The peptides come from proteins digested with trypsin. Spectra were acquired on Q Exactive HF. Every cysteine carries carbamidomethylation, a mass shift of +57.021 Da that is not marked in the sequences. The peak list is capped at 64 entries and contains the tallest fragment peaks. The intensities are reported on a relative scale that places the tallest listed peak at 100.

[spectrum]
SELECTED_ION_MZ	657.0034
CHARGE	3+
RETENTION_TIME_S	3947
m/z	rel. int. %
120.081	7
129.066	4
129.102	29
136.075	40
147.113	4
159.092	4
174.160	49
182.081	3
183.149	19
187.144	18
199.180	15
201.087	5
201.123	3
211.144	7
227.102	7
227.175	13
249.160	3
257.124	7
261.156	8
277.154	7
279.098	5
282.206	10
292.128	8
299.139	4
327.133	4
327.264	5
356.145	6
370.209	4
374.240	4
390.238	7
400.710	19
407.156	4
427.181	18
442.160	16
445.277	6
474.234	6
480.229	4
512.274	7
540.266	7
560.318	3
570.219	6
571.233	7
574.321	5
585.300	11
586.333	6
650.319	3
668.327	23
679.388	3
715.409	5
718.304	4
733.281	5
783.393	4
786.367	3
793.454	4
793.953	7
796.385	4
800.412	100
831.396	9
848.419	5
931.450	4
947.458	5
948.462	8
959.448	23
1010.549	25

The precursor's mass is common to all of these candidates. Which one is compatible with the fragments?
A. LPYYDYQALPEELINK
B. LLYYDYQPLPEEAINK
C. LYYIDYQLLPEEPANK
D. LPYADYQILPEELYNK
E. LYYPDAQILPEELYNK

Answer: B
Looking at matched b and y ions, we get 4 for A, 13 for B, 7 for C, 3 for D and 3 for E.

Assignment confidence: firm, 99%
Peak labels:
m/z 129.102: y1-H2O
m/z 136.075: imm. Y
m/z 147.113: y1
m/z 183.149: int(PL-CO)
m/z 199.180: a2
m/z 201.087: int(EA)
m/z 211.144: int(PL)
m/z 227.102: int(PE)
m/z 227.175: b2
m/z 249.160: int(LY-CO)
m/z 261.156: y2
m/z 277.154: int(LY)
m/z 279.098: int(YD)
m/z 292.128: int(YQ)
m/z 299.139: int(YY-CO)
m/z 327.133: int(YY)
m/z 356.145: int(PEE)
m/z 374.240: y3
m/z 390.238: b3
m/z 400.710: y7++
m/z 407.156: int(DYQ)
m/z 427.181: int(PEEA)
m/z 442.160: int(YYD)
m/z 445.277: y4
m/z 540.266: int(PEEAI)
m/z 570.219: int(YDYQ)
m/z 574.321: y5
m/z 650.319: b5-H2O
m/z 668.327: b5
m/z 783.393: y7-NH3
m/z 800.412: y7
m/z 831.396: b6
m/z 931.450: a7
m/z 959.448: b7
m/z 1010.549: y9